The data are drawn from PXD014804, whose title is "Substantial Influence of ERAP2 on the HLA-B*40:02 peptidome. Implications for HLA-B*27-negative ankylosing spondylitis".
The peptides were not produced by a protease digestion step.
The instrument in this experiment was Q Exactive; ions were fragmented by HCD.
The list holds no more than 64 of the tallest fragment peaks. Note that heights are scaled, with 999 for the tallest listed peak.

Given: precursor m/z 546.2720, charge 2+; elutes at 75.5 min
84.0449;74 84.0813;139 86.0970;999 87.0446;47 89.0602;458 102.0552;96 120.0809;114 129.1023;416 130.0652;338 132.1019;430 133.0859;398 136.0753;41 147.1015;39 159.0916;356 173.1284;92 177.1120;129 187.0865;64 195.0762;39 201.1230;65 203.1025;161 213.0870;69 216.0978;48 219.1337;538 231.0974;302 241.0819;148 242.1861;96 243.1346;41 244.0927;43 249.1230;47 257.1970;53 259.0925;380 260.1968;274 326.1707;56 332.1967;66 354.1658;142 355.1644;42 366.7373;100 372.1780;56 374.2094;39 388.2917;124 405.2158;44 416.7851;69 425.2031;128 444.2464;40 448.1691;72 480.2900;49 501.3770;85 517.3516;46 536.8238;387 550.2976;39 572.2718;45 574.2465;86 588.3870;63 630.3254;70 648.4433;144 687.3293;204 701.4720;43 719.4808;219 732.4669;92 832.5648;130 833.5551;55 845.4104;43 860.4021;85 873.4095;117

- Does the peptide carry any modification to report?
  No modification to report.

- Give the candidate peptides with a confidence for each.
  {"NEKSDIWSL": 0.99}

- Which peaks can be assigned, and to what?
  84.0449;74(immonium E-H2O) 84.0813;139(immonium K-NH3) 86.0970;999(immonium L/I) 87.0446;47(unassigned) 89.0602;458(unassigned) 102.0552;96(immonium E) 120.0809;114(unassigned) 129.1023;416(unassigned) 130.0652;338(unassigned) 132.1019;430(y1) 133.0859;398(unassigned) 136.0753;41(unassigned) 147.1015;39(unassigned) 159.0916;356(immonium W) 173.1284;92(unassigned) 177.1120;129(unassigned) 187.0865;64(unassigned) 195.0762;39(unassigned) 201.1230;65(y2-H2O) 203.1025;161(unassigned) 213.0870;69(unassigned) 216.0978;48(a2) 219.1337;538(y2) 231.0974;302(unassigned) 241.0819;148(unassigned) 242.1861;96(unassigned) 243.1346;41(unassigned) 244.0927;43(b2) 249.1230;47(unassigned) 257.1970;53(unassigned) 259.0925;380(unassigned) 260.1968;274(unassigned) 326.1707;56(unassigned) 332.1967;66(unassigned) 354.1658;142(unassigned) 355.1644;42(b3-NH3) 366.7373;100(unassigned) 372.1780;56(unassigned) 374.2094;39(unassigned) 388.2917;124(unassigned) 405.2158;44(y3) 416.7851;69(unassigned) 425.2031;128(unassigned) 444.2464;40(KSDI internal) 448.1691;72(unassigned) 480.2900;49(unassigned) 501.3770;85(unassigned) 517.3516;46(unassigned) 536.8238;387(unassigned) 550.2976;39(unassigned) 572.2718;45(unassigned) 574.2465;86(b5) 588.3870;63(unassigned) 630.3254;70(unassigned) 648.4433;144(unassigned) 687.3293;204(b6) 701.4720;43(unassigned) 719.4808;219(unassigned) 732.4669;92(unassigned) 832.5648;130(unassigned) 833.5551;55(unassigned) 845.4104;43(a7) 860.4021;85(unassigned) 873.4095;117(b7)
Probable second peptide in the scan: EEIAFLKKL, 2+, precursor 545.83. Ions: b2 259.09, y2 260.20, b3 372.18, y3 388.29, y4 501.38, y5 648.44, y6 719.48, y7 832.56